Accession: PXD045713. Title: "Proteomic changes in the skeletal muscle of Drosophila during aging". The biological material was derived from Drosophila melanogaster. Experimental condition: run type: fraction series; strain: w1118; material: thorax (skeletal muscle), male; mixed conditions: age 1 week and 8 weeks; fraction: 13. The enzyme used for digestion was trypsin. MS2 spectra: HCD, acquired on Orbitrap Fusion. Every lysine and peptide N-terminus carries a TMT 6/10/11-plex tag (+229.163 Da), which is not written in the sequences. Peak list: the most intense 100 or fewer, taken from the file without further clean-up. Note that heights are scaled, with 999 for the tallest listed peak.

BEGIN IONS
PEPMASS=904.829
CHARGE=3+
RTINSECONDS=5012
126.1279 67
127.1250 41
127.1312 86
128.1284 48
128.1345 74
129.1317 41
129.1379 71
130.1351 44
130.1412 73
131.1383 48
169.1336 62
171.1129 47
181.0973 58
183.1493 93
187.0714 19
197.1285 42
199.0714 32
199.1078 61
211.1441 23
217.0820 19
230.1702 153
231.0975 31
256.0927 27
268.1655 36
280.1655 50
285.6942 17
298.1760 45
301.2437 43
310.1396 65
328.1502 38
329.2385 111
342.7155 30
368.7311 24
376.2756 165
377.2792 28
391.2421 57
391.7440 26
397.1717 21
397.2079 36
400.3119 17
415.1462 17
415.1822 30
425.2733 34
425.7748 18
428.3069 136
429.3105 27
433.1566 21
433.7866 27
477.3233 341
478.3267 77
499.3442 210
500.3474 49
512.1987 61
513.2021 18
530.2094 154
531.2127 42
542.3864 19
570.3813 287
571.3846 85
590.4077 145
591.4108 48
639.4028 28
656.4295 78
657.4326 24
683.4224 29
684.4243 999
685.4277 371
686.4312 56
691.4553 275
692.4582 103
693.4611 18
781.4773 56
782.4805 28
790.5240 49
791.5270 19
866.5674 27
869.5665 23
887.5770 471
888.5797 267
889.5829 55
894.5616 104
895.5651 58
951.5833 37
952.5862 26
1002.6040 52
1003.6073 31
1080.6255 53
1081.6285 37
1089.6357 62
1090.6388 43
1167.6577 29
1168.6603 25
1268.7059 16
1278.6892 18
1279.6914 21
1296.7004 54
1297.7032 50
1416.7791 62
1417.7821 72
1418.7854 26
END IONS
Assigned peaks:
  684.42 b5
  887.58 y6
  685.43 b5 M+1
  477.32 y2
  570.38 b4
  691.46 y4
  888.58 y6 M+1
  499.34 b3
  376.28 y1
  530.21 int PTESD
  230.17 cleaved tag
  590.41 y3
  428.31 b2
  329.24 b1
  894.56 b7
  692.46 y4 M+1
  183.15 int PI-CO
  127.13 reporter ion
  571.38 b4 M+1
  656.43 a5
  478.33 y2 M+1
  128.13 reporter ion
  130.14 reporter ion
  1417.78 y11 M+1
  129.14 reporter ion
  126.13 reporter ion
  310.14 int EPT-H2O
  1089.64 y8
  169.13 int PV-CO
  1416.78 y11
  199.11 int PT
  895.57 b7 M+1
  181.10 int PT-H2O
  686.43 b5 M+2
  781.48 b6
  889.58 y6 M+2
  1296.70 b11
  1080.63 b9
  1002.60 y7
  1297.70 b11 M+1
  280.17 int PVT-H2O
  500.35 b3 M+1
  790.52 y5
  591.41 y3 M+1
  131.14 reporter ion
  128.13 reporter ion
  171.11 int VA
  298.18 int PVT
  130.14 reporter ion
  301.24 a1
  1090.64 y8 M+1
  197.13 int PV
  531.21 int PTESD M+1
  129.13 reporter ion
  127.13 reporter ion
  328.15 int EPT
  1081.63 b9 M+1
  951.58 b8
  268.17 int PIG
  397.21 int PIGE
  199.07 int ES-H2O
  1003.61 y7 M+1
  231.10 int TE
  415.18 int SEPT
  1167.66 b10
  782.48 b6 M+1
  377.28 y1 M+1
  866.57 a7
  429.31 b2 M+1
  1418.79 y11 M+2
  952.59 b8 M+1
  1168.66 b10 M+1
  657.43 a5 M+1
  869.57 y6-H2O
  211.14 int PI
  1279.69 b11-H2O M+1
  433.16 int TESD
  187.07 int GE
  542.39 a4
  217.08 int ES
  791.53 y5 M+1
  1278.69 b11-H2O
  693.46 y4 M+2
  400.31 a2
  1268.71 a11
Potential peptides:
1) VVAANPIGESEPTESDPVTITK | very strong
Mods: only the fixed ones | Chemical formula: C113[13C]8H200N26[15N]2O41 | Calculated monoisotopic mass: 2711.4635 Da | Backbone bonds with an ion: 19 of 21 | Protein match: Titin (sls, Q9I7U4) | Measured neutral mass: 2711.465 Da | Order not fixed by the main ion series: P12-E14